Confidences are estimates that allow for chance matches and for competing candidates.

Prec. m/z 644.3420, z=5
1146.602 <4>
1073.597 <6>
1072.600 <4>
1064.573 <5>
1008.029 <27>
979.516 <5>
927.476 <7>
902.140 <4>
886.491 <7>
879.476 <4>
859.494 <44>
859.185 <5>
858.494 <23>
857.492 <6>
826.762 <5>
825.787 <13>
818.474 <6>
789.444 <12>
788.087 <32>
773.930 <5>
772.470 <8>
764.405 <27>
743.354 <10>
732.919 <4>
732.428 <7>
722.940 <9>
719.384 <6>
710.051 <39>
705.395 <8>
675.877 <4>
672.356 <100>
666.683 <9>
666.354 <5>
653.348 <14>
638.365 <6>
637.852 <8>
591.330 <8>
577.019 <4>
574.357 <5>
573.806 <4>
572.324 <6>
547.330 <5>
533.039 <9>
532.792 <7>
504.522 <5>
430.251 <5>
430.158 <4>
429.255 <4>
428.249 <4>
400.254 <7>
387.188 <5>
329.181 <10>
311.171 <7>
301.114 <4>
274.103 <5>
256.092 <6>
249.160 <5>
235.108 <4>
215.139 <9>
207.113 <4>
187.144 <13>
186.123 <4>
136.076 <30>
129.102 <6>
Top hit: LTNGEEVIAYIGGEGHNLQEHSIVLVRGGR [0.90]
Modified residues: none
Elemental formula: C139H225N43O45
Theoretical neutral mass: 3216.6640 Da
Cleavages seen: 14 of 29
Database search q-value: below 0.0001
Protein match: Small ribosomal subunit protein uS12 (rpsL, B2UMU4)
Organism: Akkermansia muciniphila
Precursor neutral mass: 3216.674 Da
Peaks accounted for: 136.076 Imm-Y | 187.144 a2+ | 207.113 int AY-CO | 215.139 b2+ | 235.108 int AY | 301.114 int NGE | 311.171 b3-H2O+ | 329.181 b3+ | 430.158 int NGEE | 547.330 y10++ | 572.324 y15+++ | 591.330 y16+++ | 653.348 y18+++ | 672.356 y19+++ | 675.877 y12++ | 710.051 y20+++ | 732.428 y13++ | 743.354 b7+ | 764.405 y21+++ | 788.087 y22+++ | 789.444 y14++ | 825.787 y23+++ | 886.491 y16++ | 927.476 b9+ | 979.516 y18++ | 1008.029 y19++ | 1064.573 y20++

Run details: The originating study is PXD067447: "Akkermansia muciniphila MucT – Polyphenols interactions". Derived from Akkermansia muciniphila ATCC BAA-835. Sample conditions: strain: MucT (ATCC BAA-835); material: cells; medium: basal medium; treatment: vehicle control; time: 12 h. The proteins were cleaved with trypsin. MS instrument: Orbitrap Exploris 480 | fragmentation: HCD.